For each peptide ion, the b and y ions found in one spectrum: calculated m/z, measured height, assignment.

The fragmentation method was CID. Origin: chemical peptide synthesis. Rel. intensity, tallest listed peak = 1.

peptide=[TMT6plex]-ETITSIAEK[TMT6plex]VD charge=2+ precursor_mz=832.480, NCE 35
359.213 = 0.130 b1
460.260 = 0.160 b2
546.311 = 0.040 y8^2
573.345 = 0.140 b3
590.371 = 0.180 y3
602.853 = 0.010 y9^2
674.392 = 0.140 b4
716.427 = 1.000 b9^2
719.414 = 0.130 y4
761.424 = 0.200 b5
765.961 = 0.930 b10^2
790.451 = 0.300 y5
874.508 = 0.120 b6
903.535 = 0.120 y6
945.545 = 0.130 b7
990.567 = 0.170 y7
1074.588 = 0.230 b8
1091.615 = 0.410 y8
1204.699 = 0.120 y9
1305.746 = 0.180 y10

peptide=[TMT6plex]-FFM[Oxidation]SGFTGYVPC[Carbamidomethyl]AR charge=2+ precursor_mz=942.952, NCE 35
377.239 = 0.299 b1
406.187 = 0.030 y3
503.239 = 1.000 y4
524.307 = 0.313 b2
564.269 = 0.030 y10^2
602.308 = 0.254 y5
607.785 = 0.194 y11^2
671.342 = 0.104 b3
681.302 = 0.045 y12^2
754.837 = 0.030 y13^2
758.374 = 0.075 b4
765.371 = 0.090 y6
815.396 = 0.075 b5
822.393 = 0.463 y7
923.440 = 0.358 y8
962.464 = 0.104 b6
1063.512 = 0.164 b7
1070.509 = 0.134 y9
1120.533 = 0.075 b8
1127.530 = 0.299 y10
1214.562 = 0.373 y11
1283.597 = 0.284 b9
1361.598 = 0.119 y12
1382.665 = 0.642 b10
1508.666 = 0.179 y13
1639.749 = 0.015 b12
1710.786 = 0.060 b13

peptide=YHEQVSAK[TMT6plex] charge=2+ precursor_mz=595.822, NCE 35
301.130 = 0.600 b2
376.276 = 0.230 y1
430.172 = 0.360 b3
445.761 = 0.020 y6^2
447.313 = 0.230 y2
514.290 = 0.300 y7^2
534.345 = 1.000 y3
558.231 = 0.210 b4
633.413 = 0.320 y4
657.299 = 0.580 b5
744.331 = 0.170 b6
761.472 = 0.380 y5
815.368 = 0.110 b7
890.514 = 0.880 y6

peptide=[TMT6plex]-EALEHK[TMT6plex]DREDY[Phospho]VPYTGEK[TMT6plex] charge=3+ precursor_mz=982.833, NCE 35
359.213 = 0.050 b1
376.276 = 0.100 y1
430.250 = 0.050 b2
462.255 = 0.010 y6^2
505.318 = 0.030 y2
543.334 = 0.060 b3
562.340 = 0.090 y3
583.850 = 0.010 b6^2
641.364 = 0.100 b7^2
663.387 = 0.110 y4
672.377 = 0.170 b4
690.818 = 0.020 y9^2
719.414 = 0.050 b8^2
755.339 = 0.010 y10^2
783.936 = 0.120 b9^2
809.435 = 0.050 b5
826.451 = 0.060 y5
833.390 = 0.370 y11^2
841.449 = 1.000 b10^2
890.903 = 0.040 y12^2
923.504 = 0.700 y6
962.964 = 0.300 b11^2
1012.498 = 0.360 b12^2
1022.572 = 0.060 y7
1061.025 = 0.030 b13^2
1069.532 = 0.020 y13^2
1138.062 = 0.150 y14^2
1142.556 = 0.040 b14^2
1166.693 = 0.040 b6
1193.080 = 0.020 b15^2
1202.583 = 0.010 y15^2
1221.591 = 0.020 b16^2
1259.125 = 0.030 y16^2
1265.602 = 0.250 y8
1281.720 = 0.350 b7
1286.112 = 0.060 b17^2
1294.644 = 0.050 y17^2
1380.629 = 0.040 y9
1509.671 = 0.010 y10
1665.772 = 0.030 y11
1681.891 = 0.010 b10

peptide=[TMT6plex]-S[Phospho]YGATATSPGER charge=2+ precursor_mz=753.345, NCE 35
304.162 = 0.020 y2
361.183 = 0.040 y3
397.169 = 0.340 b1
458.236 = 1.000 y4
545.268 = 0.570 y5
560.232 = 0.050 b2
617.253 = 0.180 b3
646.315 = 0.340 y6
688.290 = 0.480 b4
717.353 = 0.510 y7
789.338 = 0.030 b5
818.400 = 0.600 y8
860.375 = 0.070 b6
889.437 = 0.240 y9
946.459 = 0.590 y10
961.423 = 0.060 b7
1048.455 = 0.110 b8
1109.522 = 0.890 y11
1145.508 = 0.040 b9
1202.529 = 0.030 b10
1331.572 = 0.200 b11